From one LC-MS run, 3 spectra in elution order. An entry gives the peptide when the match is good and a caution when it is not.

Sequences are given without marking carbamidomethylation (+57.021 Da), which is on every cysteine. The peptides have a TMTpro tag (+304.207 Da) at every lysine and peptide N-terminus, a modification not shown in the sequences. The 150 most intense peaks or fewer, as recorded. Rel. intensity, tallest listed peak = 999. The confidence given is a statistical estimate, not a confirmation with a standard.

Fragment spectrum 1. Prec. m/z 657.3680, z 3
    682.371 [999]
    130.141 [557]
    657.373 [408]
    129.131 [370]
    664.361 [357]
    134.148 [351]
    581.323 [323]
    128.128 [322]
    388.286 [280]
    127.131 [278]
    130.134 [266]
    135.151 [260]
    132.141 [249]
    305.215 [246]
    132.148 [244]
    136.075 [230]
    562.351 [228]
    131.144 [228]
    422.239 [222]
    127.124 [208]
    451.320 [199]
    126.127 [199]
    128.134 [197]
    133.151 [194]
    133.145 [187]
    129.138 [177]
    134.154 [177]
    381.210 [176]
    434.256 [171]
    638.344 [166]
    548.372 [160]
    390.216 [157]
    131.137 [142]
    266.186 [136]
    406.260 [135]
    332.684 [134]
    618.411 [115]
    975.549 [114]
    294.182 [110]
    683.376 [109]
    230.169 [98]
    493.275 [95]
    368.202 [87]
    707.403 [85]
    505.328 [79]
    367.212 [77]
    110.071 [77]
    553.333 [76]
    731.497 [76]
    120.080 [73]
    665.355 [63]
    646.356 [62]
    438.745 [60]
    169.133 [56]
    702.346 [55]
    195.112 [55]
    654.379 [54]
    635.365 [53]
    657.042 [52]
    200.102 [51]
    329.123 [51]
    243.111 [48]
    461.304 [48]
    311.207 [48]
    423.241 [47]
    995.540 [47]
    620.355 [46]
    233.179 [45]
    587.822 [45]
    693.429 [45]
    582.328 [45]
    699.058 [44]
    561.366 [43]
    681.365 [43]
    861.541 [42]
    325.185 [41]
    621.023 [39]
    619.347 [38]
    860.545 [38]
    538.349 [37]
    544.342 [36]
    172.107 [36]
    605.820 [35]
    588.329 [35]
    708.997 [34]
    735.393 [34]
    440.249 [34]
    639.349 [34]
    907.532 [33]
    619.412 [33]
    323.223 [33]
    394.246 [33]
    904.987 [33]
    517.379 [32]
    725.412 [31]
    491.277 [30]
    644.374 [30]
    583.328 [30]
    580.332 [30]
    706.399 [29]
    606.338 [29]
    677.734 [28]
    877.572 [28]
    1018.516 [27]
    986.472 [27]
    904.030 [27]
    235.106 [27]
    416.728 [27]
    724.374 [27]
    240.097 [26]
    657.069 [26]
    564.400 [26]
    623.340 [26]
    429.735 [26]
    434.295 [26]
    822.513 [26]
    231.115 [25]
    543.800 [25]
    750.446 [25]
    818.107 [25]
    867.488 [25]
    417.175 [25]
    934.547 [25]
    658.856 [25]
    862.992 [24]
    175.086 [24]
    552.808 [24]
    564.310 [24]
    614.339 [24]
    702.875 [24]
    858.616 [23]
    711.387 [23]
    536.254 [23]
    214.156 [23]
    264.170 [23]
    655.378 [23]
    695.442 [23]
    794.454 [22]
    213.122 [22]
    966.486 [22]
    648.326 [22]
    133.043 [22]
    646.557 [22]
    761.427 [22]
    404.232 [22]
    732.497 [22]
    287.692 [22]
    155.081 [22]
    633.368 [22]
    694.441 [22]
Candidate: EFTPPVQAAYQ(-17.03)K (confidence 75%)
Peak identities: 682.371 is b3 | 130.141 is tag reporter | 129.131 is tag reporter | 664.361 is b3-H2O | 134.148 is tag reporter | 581.323 is b2 | 128.128 is tag reporter | 127.131 is tag reporter | 130.134 is tag reporter | 135.151 is tag reporter | 132.141 is tag reporter | 305.215 is intact tag | 132.148 is tag reporter | 136.075 is immonium Y | 562.351 is y2 | 131.144 is tag reporter | 422.239 is int PPVQ | 127.124 is tag reporter | 451.320 is y1 | 126.127 is tag reporter | 128.134 is tag reporter | 133.151 is tag reporter | 133.145 is tag reporter | 129.138 is tag reporter | 134.154 is tag reporter | 434.256 is b1 | 390.216 is y4-NH3++ | 131.137 is tag reporter | 406.260 is a1 | 975.549 is b6 | 294.182 is int PPV | 683.376 is b3 iso1 | 493.275 is int PPVQA | 707.403 is y3-H2O | 553.333 is a2 | 120.080 is immonium F | 195.112 is int PP | 654.379 is a3 | 200.102 is int QA | 423.241 is int PPVQ iso1 | 995.540 is y6 | 587.822 is y8-NH3++ | 582.328 is b2 iso1 | 325.185 is int PVQ | 544.342 is y2-H2O | 172.107 is int QA-CO | 588.329 is y8-NH3++ iso1 | 725.412 is y3 | 583.328 is b2 iso2 | 235.106 is int AY | 434.295 is y1-NH3 | 867.488 is y5 | 417.175 is int AAYQ(-17.03) | 564.310 is int PPVQAA | 655.378 is a3 iso1

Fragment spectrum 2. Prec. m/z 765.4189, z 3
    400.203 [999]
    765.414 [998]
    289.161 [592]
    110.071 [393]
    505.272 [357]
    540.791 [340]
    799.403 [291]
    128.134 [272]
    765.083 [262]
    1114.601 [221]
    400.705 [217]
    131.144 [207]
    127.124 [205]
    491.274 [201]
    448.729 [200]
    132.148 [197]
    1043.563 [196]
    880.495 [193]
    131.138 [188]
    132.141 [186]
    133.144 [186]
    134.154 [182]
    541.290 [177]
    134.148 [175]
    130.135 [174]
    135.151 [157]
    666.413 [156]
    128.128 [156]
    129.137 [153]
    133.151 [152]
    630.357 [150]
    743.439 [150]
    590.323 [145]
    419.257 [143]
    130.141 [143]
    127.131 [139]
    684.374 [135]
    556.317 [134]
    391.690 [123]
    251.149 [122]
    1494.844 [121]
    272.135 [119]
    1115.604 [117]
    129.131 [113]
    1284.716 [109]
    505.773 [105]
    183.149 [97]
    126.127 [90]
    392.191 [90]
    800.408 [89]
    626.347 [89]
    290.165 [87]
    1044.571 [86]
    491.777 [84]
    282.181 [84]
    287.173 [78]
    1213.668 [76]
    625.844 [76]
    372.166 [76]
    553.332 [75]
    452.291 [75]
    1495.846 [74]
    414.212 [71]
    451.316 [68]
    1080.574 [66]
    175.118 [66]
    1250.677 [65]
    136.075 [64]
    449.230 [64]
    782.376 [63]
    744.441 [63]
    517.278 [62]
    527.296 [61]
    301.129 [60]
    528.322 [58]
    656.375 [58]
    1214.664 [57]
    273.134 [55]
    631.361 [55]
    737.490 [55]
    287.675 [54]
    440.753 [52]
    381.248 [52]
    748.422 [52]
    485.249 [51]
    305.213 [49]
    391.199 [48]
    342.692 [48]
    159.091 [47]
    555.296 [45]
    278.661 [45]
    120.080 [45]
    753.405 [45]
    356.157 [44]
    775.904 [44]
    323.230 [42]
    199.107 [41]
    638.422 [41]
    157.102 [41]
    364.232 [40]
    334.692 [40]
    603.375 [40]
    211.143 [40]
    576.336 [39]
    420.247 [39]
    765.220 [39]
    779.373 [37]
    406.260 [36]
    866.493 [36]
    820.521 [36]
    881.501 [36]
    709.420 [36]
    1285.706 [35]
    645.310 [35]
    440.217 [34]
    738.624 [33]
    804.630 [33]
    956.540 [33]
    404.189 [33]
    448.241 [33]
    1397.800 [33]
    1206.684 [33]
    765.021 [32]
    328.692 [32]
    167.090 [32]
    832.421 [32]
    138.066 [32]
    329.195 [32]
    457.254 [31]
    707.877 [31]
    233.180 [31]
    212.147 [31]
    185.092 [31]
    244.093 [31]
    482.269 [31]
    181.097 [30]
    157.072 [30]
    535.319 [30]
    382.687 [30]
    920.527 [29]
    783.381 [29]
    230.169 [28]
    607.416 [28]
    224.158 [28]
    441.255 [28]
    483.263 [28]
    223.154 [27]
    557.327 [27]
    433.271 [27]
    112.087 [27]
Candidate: NHQDPLAVAYHLIIDNR isolated at M+1 (confidence 99%)
Explained intensity: 83% | Cleavages seen: 16 of 16 | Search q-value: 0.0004 | Source protein: 5'-AMP-activated protein kinase catalytic subunit alpha-1 (PRKAA1, Q13131) | Position in protein: 326-342
Peak identities: 400.203 is b4++ | 765.414 is p+++ iso1 | 289.161 is y2 | 110.071 is immonium H | 505.272 is b6++ | 540.791 is b7++ | 799.403 is b4 | 128.134 is tag reporter | 765.083 is p+++ | 1114.601 is y9 | 400.705 is b4++ iso1 | 131.144 is tag reporter | 127.124 is tag reporter | 448.729 is b5++ | 132.148 is tag reporter | 1043.563 is y8 | 880.495 is y7 | 131.138 is tag reporter | 132.141 is tag reporter | 133.144 is tag reporter | 134.154 is tag reporter | 541.290 is b7++ iso1 | 134.148 is tag reporter | 130.135 is tag reporter | 135.151 is tag reporter | 128.128 is tag reporter | 129.137 is tag reporter | 133.151 is tag reporter | 630.357 is y5 | 743.439 is y6 | 590.323 is b8++ | 419.257 is b1 | 130.141 is tag reporter | 127.131 is tag reporter | 684.374 is b3 | 556.317 is b2 | 391.690 is b4-NH3++ | 251.149 is int HL | 1494.844 is y13 | 272.135 is y2-NH3 | 1115.604 is y9 iso1 | 129.131 is tag reporter | 1284.716 is y11 | 505.773 is b6++ iso1 | 183.149 is int PL-CO | 126.127 is tag reporter | 392.191 is b4-NH3++ iso1 | 800.408 is b4 iso1 | 626.347 is b9++ iso1 | 290.165 is y2 iso1 | 1044.571 is y8 iso1 | 282.181 is int PLA | 1213.668 is y10 | 625.844 is b9++ | 372.166 is int AYH | 1495.846 is y13 iso1 | 414.212 is int YHL | 1080.574 is b7 | 175.118 is y1 | 1250.677 is b9 | 136.075 is immonium Y | 449.230 is b5++ iso1 | 782.376 is b4-NH3 | 744.441 is y6 iso1 | 517.278 is y4 | 527.296 is int YHLI | 301.129 is int YH | 528.322 is a2 | 656.375 is a3 | 1214.664 is y10 iso1 | 273.134 is int YH-CO | 631.361 is y5 iso1 | 440.753 is y7++ | 381.248 is int PLAV | 485.249 is int AYHL | 305.213 is intact tag | 391.199 is b4-H2O++ | 342.692 is b3++ | 278.661 is b2++ | 775.904 is b11++ | 364.232 is int HLI | 211.143 is int PL | 881.501 is y7 iso1 | 440.217 is b5-NH3++ | 404.189 is y3 | 1397.800 is y12 | 244.093 is int QD | 783.381 is b4-NH3 iso1 | 441.255 is y7++ iso1 | 223.154 is int HL-CO | 112.087 is immonium R-NH3

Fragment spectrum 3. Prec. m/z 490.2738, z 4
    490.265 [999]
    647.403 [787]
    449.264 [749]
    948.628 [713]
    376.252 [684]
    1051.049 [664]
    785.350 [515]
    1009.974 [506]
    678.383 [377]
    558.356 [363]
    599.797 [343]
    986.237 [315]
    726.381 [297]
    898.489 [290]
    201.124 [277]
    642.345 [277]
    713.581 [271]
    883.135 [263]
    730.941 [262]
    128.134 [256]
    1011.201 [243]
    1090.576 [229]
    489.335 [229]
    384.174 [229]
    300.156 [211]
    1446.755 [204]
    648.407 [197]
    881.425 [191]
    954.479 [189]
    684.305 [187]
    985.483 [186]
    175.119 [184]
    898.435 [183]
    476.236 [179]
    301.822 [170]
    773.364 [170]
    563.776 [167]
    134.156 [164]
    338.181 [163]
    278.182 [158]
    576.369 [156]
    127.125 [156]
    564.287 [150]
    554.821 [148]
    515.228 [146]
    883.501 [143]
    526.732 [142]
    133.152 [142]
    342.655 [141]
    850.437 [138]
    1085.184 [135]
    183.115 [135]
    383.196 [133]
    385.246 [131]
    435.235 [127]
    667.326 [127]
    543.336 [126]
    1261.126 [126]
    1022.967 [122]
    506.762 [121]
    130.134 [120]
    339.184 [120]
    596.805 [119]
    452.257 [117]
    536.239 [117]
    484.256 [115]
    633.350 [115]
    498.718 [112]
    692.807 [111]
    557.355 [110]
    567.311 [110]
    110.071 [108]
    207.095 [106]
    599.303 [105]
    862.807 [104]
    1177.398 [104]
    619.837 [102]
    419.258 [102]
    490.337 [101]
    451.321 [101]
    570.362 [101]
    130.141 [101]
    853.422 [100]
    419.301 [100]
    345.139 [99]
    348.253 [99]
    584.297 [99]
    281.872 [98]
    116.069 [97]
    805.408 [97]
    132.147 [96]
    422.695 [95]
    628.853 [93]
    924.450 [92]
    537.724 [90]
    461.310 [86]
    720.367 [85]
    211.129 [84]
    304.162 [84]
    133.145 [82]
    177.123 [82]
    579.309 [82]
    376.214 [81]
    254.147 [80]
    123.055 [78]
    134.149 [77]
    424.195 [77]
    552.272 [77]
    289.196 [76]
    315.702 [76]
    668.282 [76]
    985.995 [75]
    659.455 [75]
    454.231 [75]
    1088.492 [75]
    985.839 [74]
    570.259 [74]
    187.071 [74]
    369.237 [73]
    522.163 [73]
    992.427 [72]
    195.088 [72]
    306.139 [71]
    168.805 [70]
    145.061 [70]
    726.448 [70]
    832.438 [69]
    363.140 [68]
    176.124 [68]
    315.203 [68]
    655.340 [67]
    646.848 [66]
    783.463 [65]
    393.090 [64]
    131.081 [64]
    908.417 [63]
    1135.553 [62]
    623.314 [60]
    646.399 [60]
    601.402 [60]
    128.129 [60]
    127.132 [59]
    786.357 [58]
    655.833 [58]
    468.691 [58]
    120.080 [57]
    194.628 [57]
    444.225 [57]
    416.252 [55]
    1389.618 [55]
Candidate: ALSAIADLLTNEHER isolated at M+1 (confidence 99%)
Explained intensity: 27% | Cleavages seen: 11 of 14 | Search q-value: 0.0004 | Source protein: Catenin delta-1 (CTNND1, O60716) | Position in protein: 711-725
Peak identities: 647.403 is b4 | 376.252 is b1 | 785.350 is y6 | 558.356 is b3-H2O | 128.134 is tag reporter | 384.174 is y6-H2O++ | 300.156 is y7+++ | 648.407 is b4 iso1 | 684.305 is y5 | 175.119 is y1 | 898.435 is y7 | 563.776 is y9++ | 134.156 is tag reporter | 576.369 is b3 | 127.125 is tag reporter | 133.152 is tag reporter | 342.655 is y5++ | 385.246 is int LSAI | 130.134 is tag reporter | 110.071 is immonium H | 599.303 is y10++ | 130.141 is tag reporter | 345.139 is int TNE | 348.253 is a1 | 132.147 is tag reporter | 304.162 is y2 | 133.145 is tag reporter | 134.149 is tag reporter | 424.195 is y3-NH3 | 570.259 is y4 | 128.129 is tag reporter | 127.132 is tag reporter | 786.357 is y6 iso1 | 655.833 is y11++

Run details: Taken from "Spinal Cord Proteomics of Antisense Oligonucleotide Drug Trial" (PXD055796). Sampled organism(s): Homo sapiens. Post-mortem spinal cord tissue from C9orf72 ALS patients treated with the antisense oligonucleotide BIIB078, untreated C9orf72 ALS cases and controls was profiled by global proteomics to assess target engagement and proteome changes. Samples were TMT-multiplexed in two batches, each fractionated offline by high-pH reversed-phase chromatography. Digestion was done with trypsin. The fragmentation method was HCD, and the measurements were made on Orbitrap Astral.